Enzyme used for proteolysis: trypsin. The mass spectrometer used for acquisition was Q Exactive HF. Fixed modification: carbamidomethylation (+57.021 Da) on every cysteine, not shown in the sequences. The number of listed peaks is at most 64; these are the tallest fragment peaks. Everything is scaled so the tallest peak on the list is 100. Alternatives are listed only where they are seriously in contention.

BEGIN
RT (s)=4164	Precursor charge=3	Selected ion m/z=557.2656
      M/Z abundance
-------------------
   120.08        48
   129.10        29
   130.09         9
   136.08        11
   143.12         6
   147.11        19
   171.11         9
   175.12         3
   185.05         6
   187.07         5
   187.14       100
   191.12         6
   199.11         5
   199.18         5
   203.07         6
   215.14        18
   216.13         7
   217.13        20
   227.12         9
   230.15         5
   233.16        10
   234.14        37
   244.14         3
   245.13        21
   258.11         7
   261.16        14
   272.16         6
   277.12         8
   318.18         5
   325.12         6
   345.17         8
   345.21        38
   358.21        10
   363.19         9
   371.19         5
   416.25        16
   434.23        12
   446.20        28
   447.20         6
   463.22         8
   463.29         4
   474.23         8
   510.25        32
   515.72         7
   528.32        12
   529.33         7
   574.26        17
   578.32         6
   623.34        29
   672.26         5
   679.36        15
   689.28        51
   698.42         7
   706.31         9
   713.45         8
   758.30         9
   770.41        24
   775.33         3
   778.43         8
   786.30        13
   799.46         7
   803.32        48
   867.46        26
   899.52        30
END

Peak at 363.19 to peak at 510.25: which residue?
A residue mass of 147.07, that of phenylalanine (F), matches the observed gap of 147.06.

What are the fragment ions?
y1 +K	147.11
y2 +S	234.14
y3 +E	363.19
y4 +F	510.25
y5 +I	623.34
y6 +F	770.41
y7 +P	867.46
y7++	434.23
b2 +SR	244.14
b4 +SD	446.20
b5 +Q	574.26
b6 +D	689.28
b7 +N	803.32
y1-H2O	129.10
y1-NH3	130.09
y2-H2O	216.13
y3-H2O	345.17
b2-NH3	227.12
b6-NH3	672.26
b7-NH3	786.30
b9-NH3++	515.72
a7	775.33
SD-H2O internal	185.05
SD internal	203.07
PF-CO internal	217.13
FI-CO internal	233.16
PF internal	245.13
FI internal	261.16
FE internal	277.12
PFI internal	358.21
imm F	120.08

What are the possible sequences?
{"SRSDQDNPFIFESK": "high"}

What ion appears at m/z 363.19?
The signal at m/z 363.19 is annotated y3: the last 3 residues (ESK), charge 1+.

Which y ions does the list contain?
y1, y2, y3, y4, y5, y6 and y7.